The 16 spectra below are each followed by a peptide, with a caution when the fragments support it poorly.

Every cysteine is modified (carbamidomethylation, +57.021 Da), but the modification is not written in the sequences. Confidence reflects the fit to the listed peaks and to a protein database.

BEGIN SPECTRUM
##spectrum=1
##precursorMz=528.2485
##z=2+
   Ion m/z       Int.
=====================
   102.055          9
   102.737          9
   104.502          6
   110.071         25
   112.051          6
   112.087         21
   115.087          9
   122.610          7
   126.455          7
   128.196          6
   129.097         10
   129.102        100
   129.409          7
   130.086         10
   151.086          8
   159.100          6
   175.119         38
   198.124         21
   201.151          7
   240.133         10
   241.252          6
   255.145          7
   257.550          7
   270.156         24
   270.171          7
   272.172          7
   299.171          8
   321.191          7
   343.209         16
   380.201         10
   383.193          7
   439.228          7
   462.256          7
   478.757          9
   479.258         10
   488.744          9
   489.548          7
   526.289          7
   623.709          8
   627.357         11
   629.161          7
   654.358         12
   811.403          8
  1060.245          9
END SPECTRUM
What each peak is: 112.087: immonium R-NH3, 175.119: y1, 198.124: b2-H3PO4, 299.171: b3-H3PO4, 343.209: y3, 479.258: precursor-H3PO4^2
Interpretation: KS(ph)TTQSPAR (prob. 40%); KSTTQS(ph)PAR (prob. 35%); KST(ph)TQSPAR (prob. 20%); KSTT(ph)QSPAR (prob. 5%)
The doubt is over which residue is modified.
Measured neutral mass: 1054.482 Da

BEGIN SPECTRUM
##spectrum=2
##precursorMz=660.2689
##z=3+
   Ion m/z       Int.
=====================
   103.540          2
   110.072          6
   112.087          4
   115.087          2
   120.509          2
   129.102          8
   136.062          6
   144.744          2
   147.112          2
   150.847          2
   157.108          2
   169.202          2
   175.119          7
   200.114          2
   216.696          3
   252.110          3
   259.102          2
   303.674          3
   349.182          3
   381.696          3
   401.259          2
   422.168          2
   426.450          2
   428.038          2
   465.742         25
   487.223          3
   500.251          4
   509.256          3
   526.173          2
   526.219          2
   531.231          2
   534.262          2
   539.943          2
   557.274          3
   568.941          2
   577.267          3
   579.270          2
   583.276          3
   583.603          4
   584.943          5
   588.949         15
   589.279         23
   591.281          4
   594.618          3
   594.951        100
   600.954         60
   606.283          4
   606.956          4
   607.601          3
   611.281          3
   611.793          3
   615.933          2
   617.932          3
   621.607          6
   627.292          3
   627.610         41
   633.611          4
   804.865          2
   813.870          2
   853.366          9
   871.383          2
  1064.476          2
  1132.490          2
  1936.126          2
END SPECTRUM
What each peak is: 110.072: immonium H, 112.087: immonium R-NH3, 157.108: y1-H2O, 175.119: y1, 259.102: b4, 349.182: y3, 381.696: y6^2, 422.168: b5, 465.742: y8^2, 500.251: y9-H3PO4^2, 606.283: y5, 627.292: y10^2, 627.610: precursor-H3PO4^3
Interpretation: GGSGYHS(ph)RS(ph)PARQESSR (prob. 75%); GGSGY(ph)HSRS(ph)PARQESSR (prob. 15%)
The doubt is over which residue is modified.
Measured neutral mass: 1977.785 Da

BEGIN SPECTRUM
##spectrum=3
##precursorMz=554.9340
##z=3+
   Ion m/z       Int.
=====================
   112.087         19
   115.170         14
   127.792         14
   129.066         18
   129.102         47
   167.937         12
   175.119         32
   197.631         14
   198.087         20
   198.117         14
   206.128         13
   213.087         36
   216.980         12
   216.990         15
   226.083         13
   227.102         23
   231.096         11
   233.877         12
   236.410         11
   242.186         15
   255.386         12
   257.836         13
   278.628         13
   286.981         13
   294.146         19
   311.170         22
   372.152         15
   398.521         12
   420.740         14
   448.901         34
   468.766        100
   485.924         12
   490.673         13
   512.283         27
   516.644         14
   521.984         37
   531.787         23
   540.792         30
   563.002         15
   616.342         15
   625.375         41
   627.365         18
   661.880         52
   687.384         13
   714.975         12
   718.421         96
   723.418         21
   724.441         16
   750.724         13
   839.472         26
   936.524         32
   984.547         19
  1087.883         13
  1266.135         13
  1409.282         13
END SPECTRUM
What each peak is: 112.087: immonium R-NH3, 175.119: y1, 372.152: b4-H3PO4, 468.766: y8^2, 512.283: y9^2, 531.787: y10-H2O^2, 540.792: y10^2, 625.375: y5, 724.441: y6, 839.472: y7, 936.524: y8
Interpretation: SSS(ph)QLGSPDVSHLIR (prob. 35%); S(ph)SSQLGSPDVSHLIR (prob. 30%); SS(ph)SQLGSPDVSHLIR (prob. 25%)
The doubt is over which residue is modified.
Measured neutral mass: 1661.780 Da

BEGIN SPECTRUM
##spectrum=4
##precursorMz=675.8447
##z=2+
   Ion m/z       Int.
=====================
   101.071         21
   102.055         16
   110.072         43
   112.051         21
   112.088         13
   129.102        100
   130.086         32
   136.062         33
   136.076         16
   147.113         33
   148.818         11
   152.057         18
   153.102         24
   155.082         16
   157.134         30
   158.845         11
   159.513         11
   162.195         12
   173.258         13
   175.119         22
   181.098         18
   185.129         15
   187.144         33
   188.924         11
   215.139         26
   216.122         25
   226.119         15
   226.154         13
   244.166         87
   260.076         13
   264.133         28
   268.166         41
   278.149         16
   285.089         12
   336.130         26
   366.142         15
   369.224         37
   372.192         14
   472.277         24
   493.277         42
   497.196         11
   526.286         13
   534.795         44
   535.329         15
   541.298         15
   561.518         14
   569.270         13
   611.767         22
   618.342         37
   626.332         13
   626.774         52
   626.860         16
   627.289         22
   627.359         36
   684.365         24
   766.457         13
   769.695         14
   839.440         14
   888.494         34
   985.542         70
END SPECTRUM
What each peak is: 101.071: immonium Q, 129.102: y1-H2O, 130.086: y1-NH3, 136.076: immonium Y, 147.113: y1, 157.134: a2, 185.129: b2, 268.166: b3-H3PO4, 366.142: b3, 493.277: y8^2, 534.795: y9-H3PO4^2, 535.329: y4, 626.860: precursor-H3PO4^2, 888.494: y7, 985.542: y8
Interpretation: AIT(ph)PPQQPYKK (prob. 99%)
Molecular formula: C59H96N15O19P
Calculated monoisotopic mass: 1349.6745 Da
Explained intensity: 35%
Measured neutral mass: 1349.675 Da
Residues the ladder does not order: A1-I2, P5-Q7, P8-K10

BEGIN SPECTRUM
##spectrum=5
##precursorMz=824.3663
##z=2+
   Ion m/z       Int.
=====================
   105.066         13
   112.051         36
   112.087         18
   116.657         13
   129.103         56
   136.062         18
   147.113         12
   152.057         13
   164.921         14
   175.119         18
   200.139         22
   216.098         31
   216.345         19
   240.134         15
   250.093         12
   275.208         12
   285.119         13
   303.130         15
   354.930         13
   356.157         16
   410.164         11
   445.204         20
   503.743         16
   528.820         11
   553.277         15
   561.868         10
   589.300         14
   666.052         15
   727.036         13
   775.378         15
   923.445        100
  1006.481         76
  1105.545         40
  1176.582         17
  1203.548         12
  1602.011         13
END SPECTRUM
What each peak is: none made
Interpretation: no reliable match
Measured neutral mass: 1646.718 Da

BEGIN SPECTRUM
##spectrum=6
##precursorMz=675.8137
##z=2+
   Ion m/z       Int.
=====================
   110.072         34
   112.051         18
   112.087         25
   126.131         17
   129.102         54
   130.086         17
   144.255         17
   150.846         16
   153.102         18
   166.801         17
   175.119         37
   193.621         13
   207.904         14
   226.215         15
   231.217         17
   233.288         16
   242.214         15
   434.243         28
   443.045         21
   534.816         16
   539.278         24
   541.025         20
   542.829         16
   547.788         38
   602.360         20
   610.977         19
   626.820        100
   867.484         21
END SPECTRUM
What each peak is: none made
Interpretation: unidentified
Measured neutral mass: 1349.613 Da

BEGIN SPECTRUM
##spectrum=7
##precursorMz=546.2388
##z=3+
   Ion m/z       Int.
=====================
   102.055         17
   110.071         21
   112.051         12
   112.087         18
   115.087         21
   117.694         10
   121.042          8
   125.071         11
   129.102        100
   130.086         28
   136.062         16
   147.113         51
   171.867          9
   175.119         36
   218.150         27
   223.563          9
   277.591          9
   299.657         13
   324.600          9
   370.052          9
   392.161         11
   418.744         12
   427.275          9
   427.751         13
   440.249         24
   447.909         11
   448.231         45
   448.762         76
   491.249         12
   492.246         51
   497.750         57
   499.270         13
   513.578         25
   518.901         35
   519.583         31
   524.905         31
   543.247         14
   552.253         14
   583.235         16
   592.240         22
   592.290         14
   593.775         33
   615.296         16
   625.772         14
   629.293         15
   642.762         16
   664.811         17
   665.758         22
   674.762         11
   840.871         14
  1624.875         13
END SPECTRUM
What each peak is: none made
Interpretation: unknown
Measured neutral mass: 1635.695 Da

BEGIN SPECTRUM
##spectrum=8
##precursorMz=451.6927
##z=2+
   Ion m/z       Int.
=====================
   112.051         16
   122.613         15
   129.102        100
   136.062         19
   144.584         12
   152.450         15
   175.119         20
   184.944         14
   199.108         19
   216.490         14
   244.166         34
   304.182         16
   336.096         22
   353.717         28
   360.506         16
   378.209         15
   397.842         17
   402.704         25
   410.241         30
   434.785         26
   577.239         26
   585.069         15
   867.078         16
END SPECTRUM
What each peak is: none made
Interpretation: none found
Measured neutral mass: 901.371 Da

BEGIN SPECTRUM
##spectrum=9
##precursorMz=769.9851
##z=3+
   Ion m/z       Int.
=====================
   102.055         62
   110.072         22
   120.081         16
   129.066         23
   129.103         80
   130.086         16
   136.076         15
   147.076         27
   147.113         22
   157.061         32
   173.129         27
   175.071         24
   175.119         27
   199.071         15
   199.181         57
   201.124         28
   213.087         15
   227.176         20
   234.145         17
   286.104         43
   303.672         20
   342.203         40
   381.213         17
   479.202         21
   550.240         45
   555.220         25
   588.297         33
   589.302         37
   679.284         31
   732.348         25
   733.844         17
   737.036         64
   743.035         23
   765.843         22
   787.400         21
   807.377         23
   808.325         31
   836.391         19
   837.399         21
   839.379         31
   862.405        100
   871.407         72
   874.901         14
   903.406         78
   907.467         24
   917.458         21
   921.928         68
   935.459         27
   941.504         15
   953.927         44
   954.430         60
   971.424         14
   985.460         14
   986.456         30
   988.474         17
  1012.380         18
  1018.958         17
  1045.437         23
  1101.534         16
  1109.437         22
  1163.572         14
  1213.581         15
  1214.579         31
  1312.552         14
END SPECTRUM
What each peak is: 102.055: immonium E, 120.081: immonium F, 147.076: a2, 157.061: b2-H2O, 175.071: b2, 175.119: y1, 286.104: b3-H2O, 479.202: y4, 550.240: y5, 555.220: y10^2, 679.284: y6, 765.843: y14-H3PO4^2, 808.325: y7, 836.391: b8, 837.399: b8 13C, 839.379: y15-H3PO4^2, 874.901: y16-H3PO4^2, 903.406: y17-H3PO4^2, 907.467: a9, 935.459: b9, 953.927: y18-H3PO4^2, 954.430: y18-H3PO4^2 13C, 1012.380: y9, 1045.437: y10-CH4SO, 1101.534: b11-H3PO4, 1109.437: y10
Interpretation: SSETGAFRVPS(ph)PGM(ox)EEAGCSR (prob. 99%)
Molecular formula: C89H143N28O38PS2
Calculated monoisotopic mass: 2306.9297 Da
Explained intensity: 42%
Measured neutral mass: 2306.933 Da
Residues the ladder does not order: E3-R8, P10-S11, G13-M14, G18-S20

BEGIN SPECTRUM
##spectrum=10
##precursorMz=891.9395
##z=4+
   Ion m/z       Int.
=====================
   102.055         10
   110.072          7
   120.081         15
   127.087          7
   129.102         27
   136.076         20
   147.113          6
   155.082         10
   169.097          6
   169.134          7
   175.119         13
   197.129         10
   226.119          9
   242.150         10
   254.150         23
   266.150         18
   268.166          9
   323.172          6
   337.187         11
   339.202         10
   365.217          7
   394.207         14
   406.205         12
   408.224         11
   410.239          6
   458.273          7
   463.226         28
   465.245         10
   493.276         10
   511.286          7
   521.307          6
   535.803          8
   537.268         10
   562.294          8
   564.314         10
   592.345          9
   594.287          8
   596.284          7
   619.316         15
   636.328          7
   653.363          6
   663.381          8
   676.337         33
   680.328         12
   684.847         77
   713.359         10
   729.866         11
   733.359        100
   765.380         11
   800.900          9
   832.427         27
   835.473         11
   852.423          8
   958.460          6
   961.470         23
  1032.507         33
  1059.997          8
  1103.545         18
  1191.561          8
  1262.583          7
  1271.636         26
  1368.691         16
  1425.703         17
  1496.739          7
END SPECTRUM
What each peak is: 102.055: immonium E, 155.082: b2-H3PO4, 169.097: int(PA), 169.134: int(VP-CO), 175.119: y1, 197.129: int(VP), 226.119: int(AGP), 242.150: int(VAA), 254.150: b3-H3PO4, 266.150: int(PPA), 268.166: int(PVA), 323.172: int(AGPP), 337.187: int(PPAA), 339.202: int(PVAA), 365.217: int(PPAV), 406.205: y4, 408.224: int(PPAAA), 410.239: int(PVAAA), 463.226: y5, 511.286: int(PVAAAT), 521.307: b6-H3PO4, 537.268: int(PPAAAE), 562.294: y6, 592.345: b7-H3PO4, 619.316: y7, 663.381: b8-H3PO4, 676.337: y8, 684.847: y16^2, 713.359: y17^2, 733.359: y9, 832.427: y10, 835.473: b10-H3PO4, 961.470: y11, 1032.507: y12, 1103.545: y13, 1271.636: y15, 1368.691: y16, 1425.703: y17, 1496.739: y18
Interpretation: AT(ph)VPVAAATAAEGEGSPPAVAAVAGPPAAAEVGGGVGGSSR (prob. 55%); ATVPVAAATAAEGEGS(ph)PPAVAAVAGPPAAAEVGGGVGGSSR (prob. 40%)
The doubt is over which residue is modified.
Measured neutral mass: 3563.729 Da

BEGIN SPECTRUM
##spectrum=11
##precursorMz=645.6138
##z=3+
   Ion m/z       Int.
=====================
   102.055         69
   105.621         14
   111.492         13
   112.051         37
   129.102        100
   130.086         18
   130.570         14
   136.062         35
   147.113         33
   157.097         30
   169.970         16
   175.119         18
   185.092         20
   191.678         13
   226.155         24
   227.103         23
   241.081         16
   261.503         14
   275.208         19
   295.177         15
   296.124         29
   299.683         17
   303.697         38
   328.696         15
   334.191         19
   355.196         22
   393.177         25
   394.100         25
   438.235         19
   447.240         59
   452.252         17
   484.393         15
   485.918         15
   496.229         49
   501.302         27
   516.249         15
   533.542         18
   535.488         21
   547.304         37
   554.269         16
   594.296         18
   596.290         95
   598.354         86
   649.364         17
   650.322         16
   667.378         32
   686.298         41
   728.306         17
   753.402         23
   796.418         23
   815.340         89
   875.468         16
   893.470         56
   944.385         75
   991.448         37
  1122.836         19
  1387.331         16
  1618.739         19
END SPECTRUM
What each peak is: none made
Interpretation: unassigned
Measured neutral mass: 1933.820 Da

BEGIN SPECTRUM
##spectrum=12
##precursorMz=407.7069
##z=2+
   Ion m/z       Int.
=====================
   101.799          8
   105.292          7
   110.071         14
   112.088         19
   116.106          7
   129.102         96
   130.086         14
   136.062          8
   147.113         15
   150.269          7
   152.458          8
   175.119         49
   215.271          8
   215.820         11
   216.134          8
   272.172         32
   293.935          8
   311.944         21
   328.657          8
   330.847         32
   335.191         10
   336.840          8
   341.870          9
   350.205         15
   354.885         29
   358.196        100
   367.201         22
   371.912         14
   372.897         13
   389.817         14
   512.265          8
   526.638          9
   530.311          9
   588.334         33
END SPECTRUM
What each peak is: none made
Interpretation: no confident match
Measured neutral mass: 813.399 Da

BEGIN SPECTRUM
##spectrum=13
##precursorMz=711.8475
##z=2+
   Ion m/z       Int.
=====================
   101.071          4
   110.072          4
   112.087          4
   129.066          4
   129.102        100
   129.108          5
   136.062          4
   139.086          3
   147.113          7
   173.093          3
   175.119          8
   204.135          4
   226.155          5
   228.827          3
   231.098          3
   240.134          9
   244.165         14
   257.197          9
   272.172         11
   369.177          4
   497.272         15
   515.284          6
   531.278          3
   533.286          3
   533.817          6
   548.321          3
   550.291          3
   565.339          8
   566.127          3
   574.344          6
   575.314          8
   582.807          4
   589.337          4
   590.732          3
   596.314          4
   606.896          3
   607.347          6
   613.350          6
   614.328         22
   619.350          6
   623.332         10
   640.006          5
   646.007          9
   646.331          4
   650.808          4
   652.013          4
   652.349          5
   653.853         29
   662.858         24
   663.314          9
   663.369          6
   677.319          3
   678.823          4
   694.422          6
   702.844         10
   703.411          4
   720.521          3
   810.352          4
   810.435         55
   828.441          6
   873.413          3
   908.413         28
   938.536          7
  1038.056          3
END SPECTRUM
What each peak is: none made
Interpretation: no reliable match
Measured neutral mass: 1421.680 Da

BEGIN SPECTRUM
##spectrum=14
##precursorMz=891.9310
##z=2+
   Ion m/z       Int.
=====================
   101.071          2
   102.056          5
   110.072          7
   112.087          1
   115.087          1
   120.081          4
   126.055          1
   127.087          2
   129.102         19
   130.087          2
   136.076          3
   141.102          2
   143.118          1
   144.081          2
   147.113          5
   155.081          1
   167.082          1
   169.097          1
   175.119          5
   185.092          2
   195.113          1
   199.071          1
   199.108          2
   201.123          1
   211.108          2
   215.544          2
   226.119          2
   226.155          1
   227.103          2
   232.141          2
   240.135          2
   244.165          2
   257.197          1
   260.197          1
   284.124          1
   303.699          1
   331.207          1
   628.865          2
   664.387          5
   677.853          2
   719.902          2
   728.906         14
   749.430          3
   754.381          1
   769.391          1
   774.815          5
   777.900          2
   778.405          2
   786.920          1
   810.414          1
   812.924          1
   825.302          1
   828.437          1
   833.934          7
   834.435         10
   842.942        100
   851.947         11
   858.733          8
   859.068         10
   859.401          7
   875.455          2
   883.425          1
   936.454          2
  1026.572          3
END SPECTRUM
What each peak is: 102.056: immonium E, 112.087: immonium R-NH3, 120.081: immonium F, 141.102: int(AP-CO), 169.097: int(AP), 175.119: y1, 232.141: y2, 331.207: y3, 628.865: y12-H3PO4^2, 664.387: y13-H3PO4^2, 677.853: y12^2, 728.906: y14-H3PO4^2, 749.430: y7, 777.900: y14^2, 778.405: y14^2 13C, 810.414: b7, 842.942: precursor-H3PO4^2, 883.425: precursor-NH3^2, 936.454: b9-H3PO4
Interpretation: (ac)-ADEAPRKGS(ph)FSALVGR (prob. 95%); (ac)-ADEAPRKGSFS(ph)ALVGR (prob. 5%)
The doubt is over which residue is modified.
Molecular formula: C73H120N23O27P
Calculated monoisotopic mass: 1781.8462 Da
Explained intensity: 52%
Measured neutral mass: 1781.847 Da
Residues the ladder does not order: A1-D2, E3-A4, P5-K7, G8-S9, F10-L13

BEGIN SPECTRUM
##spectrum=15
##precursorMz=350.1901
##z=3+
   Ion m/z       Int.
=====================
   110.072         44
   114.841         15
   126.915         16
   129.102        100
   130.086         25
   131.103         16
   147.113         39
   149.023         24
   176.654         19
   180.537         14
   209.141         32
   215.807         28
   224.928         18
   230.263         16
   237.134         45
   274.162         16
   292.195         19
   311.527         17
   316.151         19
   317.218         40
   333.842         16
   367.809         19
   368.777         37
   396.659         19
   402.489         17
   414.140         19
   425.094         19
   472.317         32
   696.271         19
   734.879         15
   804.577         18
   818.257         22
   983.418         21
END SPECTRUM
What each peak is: none made
Interpretation: unidentified
Measured neutral mass: 1047.548 Da

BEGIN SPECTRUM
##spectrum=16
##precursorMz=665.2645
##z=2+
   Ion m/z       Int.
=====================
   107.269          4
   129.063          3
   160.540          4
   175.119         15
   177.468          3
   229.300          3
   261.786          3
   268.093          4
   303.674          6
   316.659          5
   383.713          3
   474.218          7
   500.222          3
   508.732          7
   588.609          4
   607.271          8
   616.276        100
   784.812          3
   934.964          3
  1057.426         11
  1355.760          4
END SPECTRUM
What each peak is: none made
Interpretation: unknown
Measured neutral mass: 1328.514 Da

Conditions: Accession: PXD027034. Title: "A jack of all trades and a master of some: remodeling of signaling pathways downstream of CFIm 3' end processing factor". The sample under study is from Homo sapiens. Run on Q Exactive HF.